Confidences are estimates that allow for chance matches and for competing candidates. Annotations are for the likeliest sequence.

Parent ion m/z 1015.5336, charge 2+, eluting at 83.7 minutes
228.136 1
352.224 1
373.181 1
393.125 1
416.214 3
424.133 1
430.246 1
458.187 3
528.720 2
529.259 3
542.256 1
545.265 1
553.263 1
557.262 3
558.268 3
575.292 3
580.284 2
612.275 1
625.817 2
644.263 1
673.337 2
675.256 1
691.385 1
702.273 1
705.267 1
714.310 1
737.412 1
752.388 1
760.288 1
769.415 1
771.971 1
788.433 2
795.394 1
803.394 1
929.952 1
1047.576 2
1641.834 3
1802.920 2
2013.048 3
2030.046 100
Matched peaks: 1047.576 y9, 737.412 y13^2, 1802.920 y16 +DDV, 228.136 b2 +NI, 458.187 b4 +DD, 557.262 b5 +V, 769.415 b7 +VL, 752.388 b7-17
Top candidate: NIDDVVLVDKDEIC(cam)AAIK
Conf.: toss-up
Precursor neutral mass: 2029.053 Da

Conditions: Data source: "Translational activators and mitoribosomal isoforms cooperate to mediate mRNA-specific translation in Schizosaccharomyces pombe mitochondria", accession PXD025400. Source organism: Schizosaccharomyces pombe 927. Recorded for this sample: material: mitochondria; extract: anti-cMyc immunoprecipitate. The sample was digested using trypsin. Data acquired on timsTOF Pro.